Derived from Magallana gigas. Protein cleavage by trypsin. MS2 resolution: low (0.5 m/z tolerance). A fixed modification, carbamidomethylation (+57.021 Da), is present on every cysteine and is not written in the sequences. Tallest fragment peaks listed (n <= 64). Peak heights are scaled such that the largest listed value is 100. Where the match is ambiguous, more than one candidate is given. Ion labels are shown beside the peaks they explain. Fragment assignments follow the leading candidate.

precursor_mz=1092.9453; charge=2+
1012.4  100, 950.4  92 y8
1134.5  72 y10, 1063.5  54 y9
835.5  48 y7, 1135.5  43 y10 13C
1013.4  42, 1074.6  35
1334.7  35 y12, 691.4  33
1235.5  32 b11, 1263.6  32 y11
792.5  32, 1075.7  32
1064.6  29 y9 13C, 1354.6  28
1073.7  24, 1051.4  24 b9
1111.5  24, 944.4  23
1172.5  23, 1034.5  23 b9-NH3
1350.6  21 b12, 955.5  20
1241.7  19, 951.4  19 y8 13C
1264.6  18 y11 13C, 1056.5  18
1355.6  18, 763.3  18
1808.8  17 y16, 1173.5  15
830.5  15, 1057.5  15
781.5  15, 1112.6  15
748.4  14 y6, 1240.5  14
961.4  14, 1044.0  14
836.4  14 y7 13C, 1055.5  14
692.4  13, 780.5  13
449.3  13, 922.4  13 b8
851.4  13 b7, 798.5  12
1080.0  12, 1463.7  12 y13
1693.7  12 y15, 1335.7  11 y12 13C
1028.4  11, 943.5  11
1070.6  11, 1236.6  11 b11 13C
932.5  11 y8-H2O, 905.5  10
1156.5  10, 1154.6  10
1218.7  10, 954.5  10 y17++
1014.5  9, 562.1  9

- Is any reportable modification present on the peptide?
  No modifications to list.

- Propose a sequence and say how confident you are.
  YNVDDDEAEALDSDENGWK, probability 0.99

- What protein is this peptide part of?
  Transmembrane 9 superfamily member (A0A8W8NMV7), residues 256 to 274; number of other genes with the same peptide: 2.

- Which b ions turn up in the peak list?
  b7, b8, b9, b11 and b12.